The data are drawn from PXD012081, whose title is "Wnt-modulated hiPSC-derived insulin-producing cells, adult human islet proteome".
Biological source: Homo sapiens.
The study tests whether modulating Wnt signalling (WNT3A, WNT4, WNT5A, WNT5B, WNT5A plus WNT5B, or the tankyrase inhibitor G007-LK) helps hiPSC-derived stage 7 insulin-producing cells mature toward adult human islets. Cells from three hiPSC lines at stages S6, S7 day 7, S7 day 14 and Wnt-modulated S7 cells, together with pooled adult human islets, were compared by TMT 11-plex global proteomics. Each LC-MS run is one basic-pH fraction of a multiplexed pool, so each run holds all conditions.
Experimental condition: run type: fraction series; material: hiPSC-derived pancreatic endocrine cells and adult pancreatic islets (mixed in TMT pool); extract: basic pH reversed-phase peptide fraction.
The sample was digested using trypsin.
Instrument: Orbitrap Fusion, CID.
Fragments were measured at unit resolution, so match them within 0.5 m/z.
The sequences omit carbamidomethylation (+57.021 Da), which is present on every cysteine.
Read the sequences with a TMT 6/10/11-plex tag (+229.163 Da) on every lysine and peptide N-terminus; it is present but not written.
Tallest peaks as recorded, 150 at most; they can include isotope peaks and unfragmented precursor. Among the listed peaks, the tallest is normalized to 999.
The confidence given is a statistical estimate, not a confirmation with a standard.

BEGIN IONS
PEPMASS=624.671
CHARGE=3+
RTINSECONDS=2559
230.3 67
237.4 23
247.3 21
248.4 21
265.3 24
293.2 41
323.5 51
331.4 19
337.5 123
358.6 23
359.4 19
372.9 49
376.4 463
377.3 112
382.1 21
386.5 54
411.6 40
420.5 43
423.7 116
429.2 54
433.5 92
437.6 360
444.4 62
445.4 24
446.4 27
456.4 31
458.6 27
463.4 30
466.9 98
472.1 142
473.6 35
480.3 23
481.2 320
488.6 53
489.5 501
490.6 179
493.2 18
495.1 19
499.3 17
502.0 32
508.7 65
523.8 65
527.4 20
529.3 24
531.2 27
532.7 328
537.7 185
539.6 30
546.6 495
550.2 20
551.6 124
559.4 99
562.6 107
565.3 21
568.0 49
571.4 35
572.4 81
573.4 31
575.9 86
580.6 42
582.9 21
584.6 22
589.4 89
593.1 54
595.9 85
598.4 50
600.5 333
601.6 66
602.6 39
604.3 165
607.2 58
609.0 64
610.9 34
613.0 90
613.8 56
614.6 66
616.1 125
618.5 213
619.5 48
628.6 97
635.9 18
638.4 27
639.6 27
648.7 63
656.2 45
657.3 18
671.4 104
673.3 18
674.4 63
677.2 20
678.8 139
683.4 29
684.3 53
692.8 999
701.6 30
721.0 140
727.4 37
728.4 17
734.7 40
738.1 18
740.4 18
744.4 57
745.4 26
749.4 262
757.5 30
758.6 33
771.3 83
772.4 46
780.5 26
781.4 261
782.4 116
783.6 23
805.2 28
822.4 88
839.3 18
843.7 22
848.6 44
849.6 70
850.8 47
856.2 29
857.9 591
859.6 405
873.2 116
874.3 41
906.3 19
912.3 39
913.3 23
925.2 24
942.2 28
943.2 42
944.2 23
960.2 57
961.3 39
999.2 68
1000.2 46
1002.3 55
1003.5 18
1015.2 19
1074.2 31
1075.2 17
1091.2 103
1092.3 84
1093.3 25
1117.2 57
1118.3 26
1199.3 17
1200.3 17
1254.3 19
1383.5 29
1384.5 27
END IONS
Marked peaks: {"376.4": "y1 +K", "489.5": "y2 +I", "618.5": "y3 +Q[Deamidated]", "781.4": "y4 +Y", "600.5": "y8^2", "337.5": "b4^2", "744.4": "b5 +A", "437.6": "b6^2 +E", "481.2": "b7^2 +S", "546.6": "b8^2 +M", "692.8": "b10^2 +YQ[Deamidated]", "456.4": "b2-NH3", "727.4": "b5-NH3", "377.3": "y1 iso1", "490.6": "y2 iso1", "619.5": "y3 iso1", "728.4": "b5-NH3 iso1", "745.4": "b5 iso1", "782.4": "y4 iso1"}
ID: SRAEAESMYQ[Deamidated]IK (0.99)
Mods: deamidation on Q10; Theoretical neutral mass: 1870.9864 Da; Share of listed intensity explained: 37%; Bonds covered: 8 of 11; Source protein: Keratin, type II cytoskeletal 8 (KRT8, P05787); Protein positions: 274-285; Taxon: Homo sapiens; Observed mass: 1870.991 Da